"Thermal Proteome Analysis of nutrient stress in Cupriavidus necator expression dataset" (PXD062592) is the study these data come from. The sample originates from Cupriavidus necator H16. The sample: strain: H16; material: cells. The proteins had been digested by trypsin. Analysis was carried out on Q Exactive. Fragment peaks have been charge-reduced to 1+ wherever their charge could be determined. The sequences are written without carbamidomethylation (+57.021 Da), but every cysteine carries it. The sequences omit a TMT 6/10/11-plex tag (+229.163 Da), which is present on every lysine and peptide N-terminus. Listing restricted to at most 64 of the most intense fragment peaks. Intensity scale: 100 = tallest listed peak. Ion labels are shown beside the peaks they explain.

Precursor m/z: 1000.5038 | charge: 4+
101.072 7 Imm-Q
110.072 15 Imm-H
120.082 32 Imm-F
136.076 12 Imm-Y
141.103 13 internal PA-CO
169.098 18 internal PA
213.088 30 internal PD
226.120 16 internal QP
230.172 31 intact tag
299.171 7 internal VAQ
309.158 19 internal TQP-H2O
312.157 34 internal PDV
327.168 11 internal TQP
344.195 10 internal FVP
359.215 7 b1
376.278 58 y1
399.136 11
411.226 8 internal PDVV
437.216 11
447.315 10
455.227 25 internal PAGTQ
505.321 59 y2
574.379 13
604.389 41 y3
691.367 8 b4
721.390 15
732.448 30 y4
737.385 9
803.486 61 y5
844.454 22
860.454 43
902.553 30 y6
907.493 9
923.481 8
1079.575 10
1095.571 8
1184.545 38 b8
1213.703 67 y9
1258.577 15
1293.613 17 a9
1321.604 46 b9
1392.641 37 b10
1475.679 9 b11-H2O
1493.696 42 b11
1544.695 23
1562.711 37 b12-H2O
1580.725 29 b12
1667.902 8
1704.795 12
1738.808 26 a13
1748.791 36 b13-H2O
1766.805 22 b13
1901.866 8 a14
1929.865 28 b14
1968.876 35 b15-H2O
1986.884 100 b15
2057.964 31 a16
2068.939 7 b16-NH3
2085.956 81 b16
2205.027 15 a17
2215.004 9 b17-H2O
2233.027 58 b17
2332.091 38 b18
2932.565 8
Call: EQGFSQYDHATSWYGVFVPAGTQPDVVAQVEK
P(correct): 99%
PTMs: only the fixed ones
Share of listed intensity explained: 86%
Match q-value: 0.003
From protein: Probable extra-cytoplasmic solute receptor (H16_A1883, Q0KAI7)
Residues: 232-263
Protein's organism: Cupriavidus necator
Measured neutral mass: 3997.986 Da
Order not fixed by the main ion series: Q2-F4, S5-D8, P19-Q23, P24-V26